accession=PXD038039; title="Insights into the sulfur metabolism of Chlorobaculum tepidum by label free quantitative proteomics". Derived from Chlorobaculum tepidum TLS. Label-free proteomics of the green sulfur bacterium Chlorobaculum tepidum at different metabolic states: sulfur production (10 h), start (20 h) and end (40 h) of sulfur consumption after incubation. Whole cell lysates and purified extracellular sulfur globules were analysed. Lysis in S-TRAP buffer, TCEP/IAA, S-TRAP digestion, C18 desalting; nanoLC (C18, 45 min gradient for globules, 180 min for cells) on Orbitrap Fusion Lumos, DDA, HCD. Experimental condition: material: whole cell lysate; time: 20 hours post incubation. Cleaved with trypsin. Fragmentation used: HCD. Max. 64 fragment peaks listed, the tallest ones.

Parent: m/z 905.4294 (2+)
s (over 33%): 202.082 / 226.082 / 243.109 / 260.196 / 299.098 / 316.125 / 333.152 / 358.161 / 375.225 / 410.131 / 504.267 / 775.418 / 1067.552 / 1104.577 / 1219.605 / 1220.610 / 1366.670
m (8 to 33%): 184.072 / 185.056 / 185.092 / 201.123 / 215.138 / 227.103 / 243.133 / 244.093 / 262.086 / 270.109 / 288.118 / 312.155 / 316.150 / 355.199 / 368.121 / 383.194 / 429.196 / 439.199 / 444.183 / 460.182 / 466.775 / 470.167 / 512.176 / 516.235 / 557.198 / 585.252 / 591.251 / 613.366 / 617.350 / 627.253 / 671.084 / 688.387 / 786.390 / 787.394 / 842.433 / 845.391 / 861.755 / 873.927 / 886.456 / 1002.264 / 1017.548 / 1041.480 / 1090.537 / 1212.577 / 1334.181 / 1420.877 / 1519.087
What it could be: {"SNNQFDSIESAIEDIK": "99%"}
Mods: none
Error: +0.8 ppm
Share of listed intensity explained: 61%
Bond coverage: 12 of 15
Source protein: Riboflavin biosynthesis protein RibBA (ribBA, Q8KC35)
Position in protein: 3-18
Order taken from the database: S1-N2, I8-E9, I15-K16
Peaks accounted for:
  184.072 b2-H2O
  185.056 b2-NH3
  201.123 int. SI
  202.082 b2
  215.138 int. IE-CO
  243.109 int. NQ
  243.133 int. IE
  260.196 y2
  270.109 int. ESA-H2O
  288.118 int. ESA
  299.098 b3-NH3
  316.125 b3
  316.150 int. DSI
  358.161 int. IED
  375.225 y3
  429.196 int. AIED
  444.183 b4
  504.267 y4
  591.251 b5
  617.350 y5
  688.387 y6
  775.418 y7
  886.456 y8-H2O
  1017.548 y9
  1104.577 y10
  1219.605 y11
  1220.610 y11+i
  1366.670 y12